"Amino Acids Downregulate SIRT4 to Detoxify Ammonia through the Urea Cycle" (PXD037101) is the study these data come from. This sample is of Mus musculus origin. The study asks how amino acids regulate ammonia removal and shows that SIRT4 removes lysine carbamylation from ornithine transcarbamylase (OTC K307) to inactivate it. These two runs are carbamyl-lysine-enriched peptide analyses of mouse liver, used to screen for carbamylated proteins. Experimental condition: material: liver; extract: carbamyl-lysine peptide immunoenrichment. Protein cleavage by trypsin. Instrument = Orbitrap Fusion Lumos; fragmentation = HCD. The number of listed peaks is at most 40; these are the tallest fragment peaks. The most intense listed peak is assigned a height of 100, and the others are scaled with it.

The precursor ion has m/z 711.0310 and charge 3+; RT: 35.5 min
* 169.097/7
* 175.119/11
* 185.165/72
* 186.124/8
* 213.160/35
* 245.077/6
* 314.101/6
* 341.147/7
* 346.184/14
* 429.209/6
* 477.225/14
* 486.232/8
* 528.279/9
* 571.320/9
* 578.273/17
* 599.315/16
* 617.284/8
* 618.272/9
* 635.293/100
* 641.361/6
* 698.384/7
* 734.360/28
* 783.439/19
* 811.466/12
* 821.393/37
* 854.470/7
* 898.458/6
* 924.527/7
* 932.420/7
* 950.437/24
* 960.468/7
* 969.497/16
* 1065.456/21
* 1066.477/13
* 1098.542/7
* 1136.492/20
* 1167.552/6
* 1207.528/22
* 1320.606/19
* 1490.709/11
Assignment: IVANGK(+58.01)GILAADESVGTMGNR
ID confidence: 0.70
Alternatives: -
Neutral mass: 2130.071 Da
Fragment assignments: 175.119 is y1 +R, 346.184 is y3 +GN, 477.225 is y4 +M, 578.273 is y5 +T, 635.293 is y6 +G, 734.360 is y7 +V, 821.393 is y8 +S, 950.437 is y9 +E, 1065.456 is y10 +D, 1136.492 is y11 +A, 1207.528 is y12 +A, 1320.606 is y13 +L, 1490.709 is y15 +GI, 213.160 is b2 +IV, 641.361 is b6, 698.384 is b7 +G, 811.466 is b8 +I, 617.284 is y6-H2O, 618.272 is y6-NH3, 932.420 is y9-H2O, 185.165 is a2, 245.077 is int(DE), 429.209 is int(ANGK(+58.01))